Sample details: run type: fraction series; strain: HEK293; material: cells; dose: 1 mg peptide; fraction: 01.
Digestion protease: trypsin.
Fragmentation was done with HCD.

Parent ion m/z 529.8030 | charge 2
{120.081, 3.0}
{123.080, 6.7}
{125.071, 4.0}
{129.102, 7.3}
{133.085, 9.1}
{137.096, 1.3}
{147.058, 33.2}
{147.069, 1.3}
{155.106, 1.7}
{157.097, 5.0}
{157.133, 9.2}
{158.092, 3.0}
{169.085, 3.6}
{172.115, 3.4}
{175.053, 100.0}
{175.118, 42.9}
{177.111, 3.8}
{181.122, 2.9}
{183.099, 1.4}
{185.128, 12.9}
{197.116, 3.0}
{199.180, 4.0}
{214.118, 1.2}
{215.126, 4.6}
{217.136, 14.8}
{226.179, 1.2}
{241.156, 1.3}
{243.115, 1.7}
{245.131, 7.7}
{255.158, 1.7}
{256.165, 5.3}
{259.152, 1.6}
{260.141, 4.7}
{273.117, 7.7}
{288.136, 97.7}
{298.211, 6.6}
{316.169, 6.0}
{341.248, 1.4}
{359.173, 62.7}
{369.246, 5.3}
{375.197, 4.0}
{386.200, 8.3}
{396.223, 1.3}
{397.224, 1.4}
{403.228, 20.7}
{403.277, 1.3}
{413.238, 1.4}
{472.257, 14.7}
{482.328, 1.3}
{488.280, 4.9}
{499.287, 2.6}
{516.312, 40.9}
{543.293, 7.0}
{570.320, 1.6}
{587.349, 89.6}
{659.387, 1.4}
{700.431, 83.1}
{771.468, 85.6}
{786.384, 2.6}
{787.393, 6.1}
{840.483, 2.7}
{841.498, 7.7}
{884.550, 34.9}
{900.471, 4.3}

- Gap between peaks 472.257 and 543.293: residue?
  The residue mass of alanine (A) is 71.037, which matches the gap of 71.036.

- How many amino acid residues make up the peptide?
  It contains 9 residues.

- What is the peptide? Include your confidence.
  {"[Carbamyl]-MLALALLDR": "99%"}

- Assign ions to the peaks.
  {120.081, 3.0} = ?
{123.080, 6.7} = ?
{125.071, 4.0} = ?
{129.102, 7.3} = ?
{133.085, 9.1} = ?
{137.096, 1.3} = ?
{147.058, 33.2} = a1
{147.069, 1.3} = ?
{155.106, 1.7} = ?
{157.097, 5.0} = ?
{157.133, 9.2} = int(LA-CO)
{158.092, 3.0} = y1-NH3
{169.085, 3.6} = ?
{172.115, 3.4} = ?
{175.053, 100.0} = b1
{175.118, 42.9} = y1
{177.111, 3.8} = ?
{181.122, 2.9} = ?
{183.099, 1.4} = ?
{185.128, 12.9} = int(LA)
{197.116, 3.0} = ?
{199.180, 4.0} = ?
{214.118, 1.2} = ?
{215.126, 4.6} = ?
{217.136, 14.8} = ?
{226.179, 1.2} = ?
{241.156, 1.3} = ?
{243.115, 1.7} = ?
{245.131, 7.7} = ?
{255.158, 1.7} = ?
{256.165, 5.3} = int(ALA)
{259.152, 1.6} = ?
{260.141, 4.7} = a2
{273.117, 7.7} = y2-NH3
{288.136, 97.7} = b2
{298.211, 6.6} = int(LAL)
{316.169, 6.0} = ?
{341.248, 1.4} = ?
{359.173, 62.7} = b3
{369.246, 5.3} = int(LALA)
{375.197, 4.0} = ?
{386.200, 8.3} = y3-NH3
{396.223, 1.3} = ?
{397.224, 1.4} = ?
{403.228, 20.7} = y3
{403.277, 1.3} = ?
{413.238, 1.4} = int(ALLD)
{472.257, 14.7} = b4
{482.328, 1.3} = ?
{488.280, 4.9} = ?
{499.287, 2.6} = y4-NH3
{516.312, 40.9} = y4
{543.293, 7.0} = b5
{570.320, 1.6} = y5-NH3
{587.349, 89.6} = y5
{659.387, 1.4} = ?
{700.431, 83.1} = y6
{771.468, 85.6} = y7
{786.384, 2.6} = ?
{787.393, 6.1} = ?
{840.483, 2.7} = ?
{841.498, 7.7} = ?
{884.550, 34.9} = y8
{900.471, 4.3} = ?

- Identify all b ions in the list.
  b1, b2, b3, b4 and b5.

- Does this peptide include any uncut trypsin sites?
  Zero.

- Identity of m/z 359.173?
  m/z 359.173: b3, the first 3 residues (MLA), charge 1+.

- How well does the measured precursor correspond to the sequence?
  m/z (calc) = 529.8050; error = -3.7 ppm.